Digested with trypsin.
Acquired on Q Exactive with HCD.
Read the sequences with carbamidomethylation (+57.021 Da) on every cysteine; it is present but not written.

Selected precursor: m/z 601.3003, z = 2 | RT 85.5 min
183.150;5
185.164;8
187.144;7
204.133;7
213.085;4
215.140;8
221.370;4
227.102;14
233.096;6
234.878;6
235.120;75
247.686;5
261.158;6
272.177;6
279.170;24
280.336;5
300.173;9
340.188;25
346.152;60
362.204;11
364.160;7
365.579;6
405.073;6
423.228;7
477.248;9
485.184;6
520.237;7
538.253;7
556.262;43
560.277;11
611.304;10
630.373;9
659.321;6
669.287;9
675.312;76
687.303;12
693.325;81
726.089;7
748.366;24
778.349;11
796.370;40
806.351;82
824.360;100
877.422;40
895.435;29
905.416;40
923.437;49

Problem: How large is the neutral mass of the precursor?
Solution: Mass (neutral) 1200.586 Da, computed as (m/z − 1.00728) × 2.

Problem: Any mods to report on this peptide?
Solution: No modifications to list.

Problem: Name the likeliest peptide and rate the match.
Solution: HPELTDMVIF (near certain)

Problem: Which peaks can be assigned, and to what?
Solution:
187.14 → int(LT-CO)
215.14 → int(LT)
227.10 → int(PE)
235.12 → b(2)
279.17 → y(2)
340.19 → int(PEL)
346.15 → b(3)-H2O
364.16 → b(3)
477.25 → b(4)
556.26 → int(PELTD)
560.28 → b(5)-H2O
675.31 → b(6)-H2O
687.30 → int(PELTDM)
693.33 → b(6)
796.37 → a(7)
806.35 → b(7)-H2O
824.36 → b(7)
895.44 → a(8)
905.42 → b(8)-H2O
923.44 → b(8)